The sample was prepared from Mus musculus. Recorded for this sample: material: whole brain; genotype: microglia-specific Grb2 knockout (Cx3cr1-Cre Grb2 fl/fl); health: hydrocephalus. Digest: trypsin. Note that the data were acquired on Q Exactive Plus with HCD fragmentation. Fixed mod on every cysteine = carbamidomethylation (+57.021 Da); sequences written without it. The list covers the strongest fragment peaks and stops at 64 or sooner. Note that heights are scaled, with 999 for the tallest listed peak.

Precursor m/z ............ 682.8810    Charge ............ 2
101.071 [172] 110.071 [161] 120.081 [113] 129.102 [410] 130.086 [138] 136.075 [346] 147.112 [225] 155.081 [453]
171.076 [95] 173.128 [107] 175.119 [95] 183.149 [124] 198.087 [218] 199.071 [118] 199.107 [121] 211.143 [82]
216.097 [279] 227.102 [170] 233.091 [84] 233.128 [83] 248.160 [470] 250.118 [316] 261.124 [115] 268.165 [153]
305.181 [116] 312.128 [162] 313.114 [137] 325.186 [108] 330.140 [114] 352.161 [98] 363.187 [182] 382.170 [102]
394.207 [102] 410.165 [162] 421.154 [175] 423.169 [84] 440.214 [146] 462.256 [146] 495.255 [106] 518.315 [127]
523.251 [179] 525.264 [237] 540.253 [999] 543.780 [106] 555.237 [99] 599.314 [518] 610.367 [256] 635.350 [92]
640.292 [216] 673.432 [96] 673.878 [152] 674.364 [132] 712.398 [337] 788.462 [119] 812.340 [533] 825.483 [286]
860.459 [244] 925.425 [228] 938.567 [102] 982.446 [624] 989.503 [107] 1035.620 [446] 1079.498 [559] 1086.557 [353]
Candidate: QSNPLLIHVDTK (prob. 99%)
PTMs: none; Chemical formula: C60H101N17O19; Matched intensity: 41%; Bond coverage: 10 of 11; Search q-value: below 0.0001; Stretches of unproven order: Q1-S2
Identified fragments:
101.071 [172][a1] 110.071 [161][Imm-H] 120.081 [113][?] 129.102 [410][y1-H2O] 130.086 [138][y1-NH3] 136.075 [346][?] 147.112 [225][y1] 155.081 [453][?]
171.076 [95][?] 173.128 [107][?] 175.119 [95][?] 183.149 [124][?] 198.087 [218][b2-H2O] 199.071 [118][b2-NH3] 199.107 [121][?] 211.143 [82][?]
216.097 [279][b2] 227.102 [170][?] 233.091 [84][?] 233.128 [83][?] 248.160 [470][y2] 250.118 [316][?] 261.124 [115][?] 268.165 [153][?]
305.181 [116][?] 312.128 [162][b3-H2O] 313.114 [137][b3-NH3] 325.186 [108][internal NPL] 330.140 [114][b3] 352.161 [98][internal HVD] 363.187 [182][y3] 382.170 [102][?]
394.207 [102][?] 410.165 [162][b4-NH3] 421.154 [175][?] 423.169 [84][?] 440.214 [146][?] 462.256 [146][y4] 495.255 [106][?] 518.315 [127][y9++]
523.251 [179][b5-NH3] 525.264 [237][?] 540.253 [999][?] 543.780 [106][?] 555.237 [99][?] 599.314 [518][y5] 610.367 [256][?] 635.350 [92][b6-H2O]
640.292 [216][?] 673.432 [96][?] 673.878 [152][parent-H2O++] 674.364 [132][parent-NH3++] 712.398 [337][y6] 788.462 [119][?] 812.340 [533][?] 825.483 [286][y7]
860.459 [244][?] 925.425 [228][?] 938.567 [102][y8] 982.446 [624][?] 989.503 [107][?] 1035.620 [446][y9] 1079.498 [559][?] 1086.557 [353][?]
Likely also present: GDIPGLGDDGYGTK/2 at m/z 682.82, with 305.18 = y3, 440.21 = b5, 525.26 = y5, 640.29 = y6, 812.34 = y8, 925.43 = y9, 982.45 = y10, 1079.50 = y11